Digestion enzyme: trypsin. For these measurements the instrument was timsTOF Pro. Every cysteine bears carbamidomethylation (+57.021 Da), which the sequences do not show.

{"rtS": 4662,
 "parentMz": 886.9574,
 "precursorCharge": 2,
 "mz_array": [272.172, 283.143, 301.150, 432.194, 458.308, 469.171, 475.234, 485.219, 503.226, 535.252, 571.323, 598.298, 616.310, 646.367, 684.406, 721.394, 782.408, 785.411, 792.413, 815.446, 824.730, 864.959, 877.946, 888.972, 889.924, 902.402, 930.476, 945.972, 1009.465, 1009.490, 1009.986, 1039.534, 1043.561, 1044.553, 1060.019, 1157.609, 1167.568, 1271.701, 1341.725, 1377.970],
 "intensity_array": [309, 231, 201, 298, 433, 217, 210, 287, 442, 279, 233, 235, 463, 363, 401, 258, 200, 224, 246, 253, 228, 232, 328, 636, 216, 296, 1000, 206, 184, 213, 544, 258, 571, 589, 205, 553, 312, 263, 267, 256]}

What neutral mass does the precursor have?
1771.900 Da, i.e. (m/z − 1.00728) × 2.

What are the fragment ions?
283.143 (b3-H2O) | 301.150 (b3) | 432.194 (b4) | 458.308 (y4) | 475.234 (a5) | 485.219 (b5-H2O) | 503.226 (b5) | 598.298 (b6-H2O) | 616.310 (b6) | 815.446 (y7) | 877.946 (precursor-H2O++) | 930.476 (y8) | 1043.561 (y9) | 1157.609 (y10) | 1341.725 (y12)

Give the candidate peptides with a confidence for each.
ATQMALNIDNGWGIIR [0.99]

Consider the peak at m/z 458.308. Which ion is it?
The peak at m/z 458.308 is y4: the last 4 residues (GIIR), charge 1+.